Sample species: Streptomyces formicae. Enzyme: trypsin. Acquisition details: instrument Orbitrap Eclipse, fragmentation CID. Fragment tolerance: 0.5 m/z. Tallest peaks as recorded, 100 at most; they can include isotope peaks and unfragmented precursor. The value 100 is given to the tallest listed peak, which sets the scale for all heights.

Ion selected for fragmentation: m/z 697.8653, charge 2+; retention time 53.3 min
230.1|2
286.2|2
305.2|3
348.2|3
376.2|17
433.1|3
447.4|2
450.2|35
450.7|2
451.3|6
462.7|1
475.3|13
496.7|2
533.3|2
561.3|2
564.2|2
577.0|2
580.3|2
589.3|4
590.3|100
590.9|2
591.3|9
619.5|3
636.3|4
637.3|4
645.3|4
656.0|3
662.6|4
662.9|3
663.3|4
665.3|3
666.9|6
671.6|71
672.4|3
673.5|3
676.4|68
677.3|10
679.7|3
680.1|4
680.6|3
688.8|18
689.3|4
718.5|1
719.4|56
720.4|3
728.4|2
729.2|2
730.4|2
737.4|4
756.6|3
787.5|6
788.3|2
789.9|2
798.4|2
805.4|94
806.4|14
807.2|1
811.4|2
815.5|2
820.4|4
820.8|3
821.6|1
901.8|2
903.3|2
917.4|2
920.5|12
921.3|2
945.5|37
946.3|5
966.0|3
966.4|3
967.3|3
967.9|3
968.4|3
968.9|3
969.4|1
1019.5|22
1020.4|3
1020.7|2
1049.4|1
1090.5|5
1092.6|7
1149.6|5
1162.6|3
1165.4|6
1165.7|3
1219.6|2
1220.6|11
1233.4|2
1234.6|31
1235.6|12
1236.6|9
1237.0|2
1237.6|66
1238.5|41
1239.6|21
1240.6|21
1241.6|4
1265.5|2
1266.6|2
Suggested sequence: (tmtpro)-AVDEPEFGAR 99%
Modifications: a TMTpro tag on the N-terminus | Molecular formula: C55[13C]7H96N14[15N]2O20 | Calculated monoisotopic mass: 1393.7162 Da | Bonds covered: 8 of 9 | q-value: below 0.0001 | Protein: Putative sugar acetyltransferase (KY5_0618c, A0A291Q2C8) | Measured neutral mass: 1393.716 Da | Order not fixed by the main ion series: P5-E6
Annotated peaks:
mz,ion
348.2,a1
376.2,b1
433.1,y4-NH3
450.2,y4
475.3,b2
561.3,y5-H2O
590.3,b3
676.4,y6
677.3,y6 M+1
688.8,prec-H2O^2
719.4,b4
720.4,b4 M+1
798.4,b5-H2O
805.4,y7
806.4,y7 M+1
920.5,y8
921.3,y8 M+1
945.5,b6
946.3,b6 M+1
1019.5,y9
1020.4,y9 M+1
1092.6,b7
1149.6,b8
1220.6,b9